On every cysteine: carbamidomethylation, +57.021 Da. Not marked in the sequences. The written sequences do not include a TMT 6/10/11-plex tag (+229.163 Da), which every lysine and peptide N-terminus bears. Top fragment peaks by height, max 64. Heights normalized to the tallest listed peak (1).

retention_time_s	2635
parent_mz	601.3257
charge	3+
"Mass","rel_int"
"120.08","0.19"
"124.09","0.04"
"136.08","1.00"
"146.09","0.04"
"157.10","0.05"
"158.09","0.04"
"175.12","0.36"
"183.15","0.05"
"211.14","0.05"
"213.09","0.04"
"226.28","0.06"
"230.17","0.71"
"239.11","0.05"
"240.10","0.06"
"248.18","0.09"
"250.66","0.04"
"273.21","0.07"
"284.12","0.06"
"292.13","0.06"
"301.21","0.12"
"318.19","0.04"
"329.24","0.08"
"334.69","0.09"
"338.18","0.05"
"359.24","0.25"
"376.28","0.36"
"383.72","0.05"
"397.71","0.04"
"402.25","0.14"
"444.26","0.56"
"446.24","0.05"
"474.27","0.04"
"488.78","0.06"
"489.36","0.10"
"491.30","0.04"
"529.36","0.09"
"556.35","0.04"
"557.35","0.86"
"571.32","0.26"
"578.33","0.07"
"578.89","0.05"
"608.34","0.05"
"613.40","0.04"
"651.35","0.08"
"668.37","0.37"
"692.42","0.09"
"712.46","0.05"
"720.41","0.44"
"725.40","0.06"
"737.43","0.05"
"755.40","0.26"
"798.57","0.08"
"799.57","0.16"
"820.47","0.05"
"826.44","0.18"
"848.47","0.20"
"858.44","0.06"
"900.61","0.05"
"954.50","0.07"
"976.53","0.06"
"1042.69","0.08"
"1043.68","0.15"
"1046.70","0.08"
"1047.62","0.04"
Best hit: VDLYQQASPPDALR [very high]
Elemental formula: C77[13C]4H129N20[15N]O25
Calculated monoisotopic mass: 1800.9573 Da
Precursor error: -1.1 ppm
Backbone bonds with an ion: 12 of 13
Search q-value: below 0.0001
Species: Homo sapiens
Measured neutral mass: 1800.955 Da
Annotated peaks:
175.12	y1 +R
359.24	y3 +AL
474.27	y4 +D
571.32	y5 +P
668.37	y6 +P
334.69	y6^2+
755.40	y7 +S
826.44	y8 +A
954.50	y9 +Q
329.24	b1 +V
444.26	b2 +D
557.35	b3 +L
720.41	b4 +Y
848.47	b5 +Q
976.53	b6 +Q
158.09	y1-17
651.35	y6-17
529.36	a3
692.42	a4
820.47	a5
213.09	int PD
284.12	int PDA
292.13	int YQ
136.08	imm(Y)
230.17	tag ion

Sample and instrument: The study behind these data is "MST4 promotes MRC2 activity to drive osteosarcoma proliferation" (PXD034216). This sample is of Homo sapiens origin. Conditions of this sample: strain: SaOS-2; material: osteosarcoma cells; tmt mix: MST4 overexpression and empty vector control, three replicates each. The digesting enzyme was trypsin. Instrument: Orbitrap Fusion (fragmentation by HCD).